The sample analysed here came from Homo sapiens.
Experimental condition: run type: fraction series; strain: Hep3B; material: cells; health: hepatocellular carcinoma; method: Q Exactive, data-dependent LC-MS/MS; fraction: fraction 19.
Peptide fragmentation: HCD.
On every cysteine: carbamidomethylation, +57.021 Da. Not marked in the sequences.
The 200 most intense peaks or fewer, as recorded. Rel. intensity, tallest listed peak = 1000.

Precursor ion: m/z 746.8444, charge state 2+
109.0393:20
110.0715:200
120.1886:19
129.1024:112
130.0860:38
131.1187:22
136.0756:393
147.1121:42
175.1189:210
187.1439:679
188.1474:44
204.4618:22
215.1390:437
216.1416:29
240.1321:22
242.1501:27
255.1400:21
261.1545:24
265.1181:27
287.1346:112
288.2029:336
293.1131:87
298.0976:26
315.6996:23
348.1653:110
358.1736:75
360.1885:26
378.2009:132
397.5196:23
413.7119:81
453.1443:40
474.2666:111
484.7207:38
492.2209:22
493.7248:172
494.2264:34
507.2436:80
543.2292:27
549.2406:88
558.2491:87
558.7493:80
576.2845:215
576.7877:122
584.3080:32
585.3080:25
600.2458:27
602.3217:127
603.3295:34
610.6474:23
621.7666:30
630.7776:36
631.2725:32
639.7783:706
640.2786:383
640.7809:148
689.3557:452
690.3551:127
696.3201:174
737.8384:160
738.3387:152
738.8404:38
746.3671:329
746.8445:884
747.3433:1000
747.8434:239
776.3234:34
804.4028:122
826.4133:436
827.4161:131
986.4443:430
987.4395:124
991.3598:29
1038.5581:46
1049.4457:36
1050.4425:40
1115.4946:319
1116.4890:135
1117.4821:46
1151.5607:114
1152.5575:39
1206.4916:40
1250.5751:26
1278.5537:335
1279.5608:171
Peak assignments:
- 110.07: imm(H)
- 136.08: imm(Y)
- 175.12: y1+
- 187.14: a2+
- 188.15: a2+ iso1
- 215.14: b2+
- 216.14: b2+ iso1
- 265.12: YE-CO internal
- 288.20: y2+
- 293.11: YE internal
- 298.10: CH internal
- 360.19: b3-H2O+
- 378.20: b3+
- 413.71: y7++
- 453.14: YEC internal
- 474.27: y4+
- 484.72: y8-H2O++
- 493.72: y8++
- 494.23: y8++ iso1
- 507.24: b4+
- 549.24: y9-H2O++
- 558.25: y9++
- 558.75: y9++ iso1
- 584.31: y5-H2O+
- 585.31: y5-H2O+ iso1
- 602.32: y5+
- 603.33: y5+ iso1
- 630.78: y10-H2O++
- 639.78: y10++
- 640.28: y10++ iso1
- 640.78: y10++ iso2
- 689.36: y6+
- 690.36: y6+ iso1
- 696.32: y11++
- 737.84: precursor-H2O++
- 738.34: precursor-H2O++ iso1
- 738.84: precursor-H2O++ iso2
- 746.84: precursor++
- 747.34: precursor++ iso1
- 747.84: precursor++ iso2
- 826.41: y7+
- 827.42: y7+ iso1
- 986.44: y8+
- 987.44: y8+ iso1
- 1115.49: y9+
- 1116.49: y9+ iso1
- 1278.55: y10+
- 1279.56: y10+ iso1
Peptide candidates: {"TLYECHSQGEIR": "99%"}
PTMs: only the fixed ones | Monoisotopic mass: 1491.6776 Da | Mass error: -2.3 ppm | Share of listed intensity explained: 83% | Bond coverage: 10 of 11 | Protein match: Polycomb protein EED (EED, O75530) | Stretches of unproven order: G9-E10